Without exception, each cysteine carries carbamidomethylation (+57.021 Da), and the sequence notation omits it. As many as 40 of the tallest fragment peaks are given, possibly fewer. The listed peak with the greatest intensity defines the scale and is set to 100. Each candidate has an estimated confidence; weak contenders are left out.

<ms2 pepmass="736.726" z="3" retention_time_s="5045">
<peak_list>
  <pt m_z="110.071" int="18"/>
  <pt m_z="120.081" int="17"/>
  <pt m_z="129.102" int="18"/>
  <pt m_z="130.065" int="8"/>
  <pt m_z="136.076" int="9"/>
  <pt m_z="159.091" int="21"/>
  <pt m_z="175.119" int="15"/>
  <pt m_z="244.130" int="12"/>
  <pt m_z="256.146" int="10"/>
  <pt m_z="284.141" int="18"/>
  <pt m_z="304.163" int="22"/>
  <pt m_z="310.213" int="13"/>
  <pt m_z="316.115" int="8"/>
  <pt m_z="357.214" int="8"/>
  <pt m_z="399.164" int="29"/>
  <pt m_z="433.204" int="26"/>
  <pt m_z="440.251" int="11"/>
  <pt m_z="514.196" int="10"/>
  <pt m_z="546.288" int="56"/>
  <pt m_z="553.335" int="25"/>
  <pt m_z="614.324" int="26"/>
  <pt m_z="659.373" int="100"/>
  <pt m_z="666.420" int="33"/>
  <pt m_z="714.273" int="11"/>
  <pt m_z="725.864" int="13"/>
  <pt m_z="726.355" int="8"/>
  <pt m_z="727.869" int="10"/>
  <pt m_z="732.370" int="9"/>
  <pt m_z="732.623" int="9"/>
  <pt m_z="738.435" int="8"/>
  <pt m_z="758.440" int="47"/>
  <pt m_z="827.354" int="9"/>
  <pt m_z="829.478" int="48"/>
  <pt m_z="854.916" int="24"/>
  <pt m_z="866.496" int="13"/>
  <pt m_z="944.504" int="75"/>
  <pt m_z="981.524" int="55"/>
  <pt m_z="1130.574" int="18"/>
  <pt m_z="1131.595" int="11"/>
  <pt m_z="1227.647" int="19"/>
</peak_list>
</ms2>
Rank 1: KDPVLLAEDPWDAVLLEER (firm)
PTMs: none
Calculated monoisotopic mass: 2207.1474 Da
Share of listed intensity explained: 80%
Cleavages seen: 15 of 18
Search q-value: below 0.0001
Protein: Phosphatidylinositol 4-phosphate 3-kinase C2 domain-containing subunit alpha (Pik3c2a, Q61194)
Position in protein: 296-314
Organism: Mus musculus
Observed mass: 2207.156 Da
Fragment annotation: 159.091 = imm. W, 175.119 = y_1, 244.130 = b_2, 256.146 = int(PW-CO), 284.141 = int(PW), 304.163 = y_2, 310.213 = int(PVL), 316.115 = int(AED), 399.164 = int(DPW), 433.204 = y_3, 440.251 = b_4, 514.196 = int(DPWD), 546.288 = y_4, 553.335 = b_5, 614.324 = y_10^2+, 659.373 = y_5, 666.420 = b_6, 725.864 = b_13^2+, 758.440 = y_6, 829.478 = y_7, 866.496 = b_8, 944.504 = y_8, 981.524 = b_9, 1130.574 = y_9, 1227.647 = y_10

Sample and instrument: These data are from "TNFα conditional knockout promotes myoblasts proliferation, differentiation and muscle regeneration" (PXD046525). The material is from Mus musculus. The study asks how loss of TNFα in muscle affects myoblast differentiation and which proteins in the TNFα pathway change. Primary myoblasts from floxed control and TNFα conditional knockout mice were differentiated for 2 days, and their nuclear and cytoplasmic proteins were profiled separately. Recorded for this sample: material: primary myoblasts; genotype: floxed control (Tnf flox); time: 2 days differentiation; extract: nuclear protein fraction. The protein sample was treated with trypsin for digestion. The peptide ions were fragmented by HCD; the mass spectrometer was Orbitrap Exploris 480.